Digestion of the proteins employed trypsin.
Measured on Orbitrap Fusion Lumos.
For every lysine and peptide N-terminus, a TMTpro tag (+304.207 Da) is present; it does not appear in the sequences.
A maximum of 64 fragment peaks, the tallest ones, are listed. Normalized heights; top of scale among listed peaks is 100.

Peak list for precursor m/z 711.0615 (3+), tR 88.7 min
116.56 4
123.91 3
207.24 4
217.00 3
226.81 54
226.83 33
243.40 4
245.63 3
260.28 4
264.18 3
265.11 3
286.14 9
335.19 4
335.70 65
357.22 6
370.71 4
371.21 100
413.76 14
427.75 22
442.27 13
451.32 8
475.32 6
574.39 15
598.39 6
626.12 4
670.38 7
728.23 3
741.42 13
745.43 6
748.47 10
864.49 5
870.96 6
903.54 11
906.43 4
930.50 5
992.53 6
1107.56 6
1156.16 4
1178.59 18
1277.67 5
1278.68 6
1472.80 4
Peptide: HLDALVADEDLSRFIL
Probability: 0.99
Modified residues: only the fixed ones; Elemental formula: C90[13C]7H156N22[15N]2O29; Precursor error: -0.9 ppm; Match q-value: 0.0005; Neutral mass: 2130.163 Da
What each peak is: int VAD 286.14; b3²⁺ 335.70; b4²⁺ 371.21; b5²⁺ 427.75; b1 442.27; b3 670.38; b4 741.42; y6 748.47; y8 992.53; y9 1107.56; y10 1178.59; y11 1277.67; y11 iso1 1278.68